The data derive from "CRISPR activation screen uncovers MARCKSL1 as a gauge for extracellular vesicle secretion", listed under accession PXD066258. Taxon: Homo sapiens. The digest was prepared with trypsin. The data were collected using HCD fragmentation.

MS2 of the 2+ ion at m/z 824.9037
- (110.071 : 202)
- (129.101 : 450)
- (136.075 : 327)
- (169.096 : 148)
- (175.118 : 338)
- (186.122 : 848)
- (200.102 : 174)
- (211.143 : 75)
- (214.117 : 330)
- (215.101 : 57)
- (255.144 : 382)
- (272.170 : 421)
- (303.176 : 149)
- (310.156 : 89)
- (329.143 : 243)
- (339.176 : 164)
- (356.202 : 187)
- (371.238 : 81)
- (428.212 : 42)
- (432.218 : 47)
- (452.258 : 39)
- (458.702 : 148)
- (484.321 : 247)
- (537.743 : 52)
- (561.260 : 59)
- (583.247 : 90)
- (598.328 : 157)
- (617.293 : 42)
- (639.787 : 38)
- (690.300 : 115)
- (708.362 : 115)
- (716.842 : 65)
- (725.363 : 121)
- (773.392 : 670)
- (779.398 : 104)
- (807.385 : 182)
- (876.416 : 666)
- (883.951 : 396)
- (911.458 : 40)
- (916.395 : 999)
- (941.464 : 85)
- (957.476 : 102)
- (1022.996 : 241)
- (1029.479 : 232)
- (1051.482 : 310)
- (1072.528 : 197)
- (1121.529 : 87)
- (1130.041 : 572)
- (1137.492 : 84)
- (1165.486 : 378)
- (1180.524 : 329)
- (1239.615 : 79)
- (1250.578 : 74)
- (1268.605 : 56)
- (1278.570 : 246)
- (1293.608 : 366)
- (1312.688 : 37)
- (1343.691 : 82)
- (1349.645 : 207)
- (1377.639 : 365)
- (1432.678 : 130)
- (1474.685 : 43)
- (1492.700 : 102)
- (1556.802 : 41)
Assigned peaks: 175.118: y1+ | 272.170: y2+ | 371.238: y3+ | 484.321: y4+ | 773.392: y6+ | 1051.482: y8+ | 1180.524: y9+ | 1293.608: y10+ | 725.363: y11++ | 200.102: b2+ | 356.202: b3+ | 598.328: b5+ | 876.416: b7+ | 1165.486: b9+ | 583.247: b9++ | 1278.570: b10+ | 639.787: b10++ | 1377.639: b11+ | 1474.685: b12+ | 255.144: y2-NH3+ | 1432.678: y11-NH3+ | 716.842: y11-NH3++ | 339.176: b3-NH3+ | 452.258: b4-NH3+ | 1137.492: a9+ | 1250.578: a10+ | 1349.645: a11+ | 136.075: imm. Y
Candidate: AQRIEYDC(cam)ELVPR - confident
Mods: carbamidomethylation on C8 | Formula: C70H113N21O23S | Monoisotopic mass: 1647.8039 Da | Mass error: -6.7 ppm | Explained intensity: 49% | Species: Homo sapiens | Precursor neutral mass: 1647.793 Da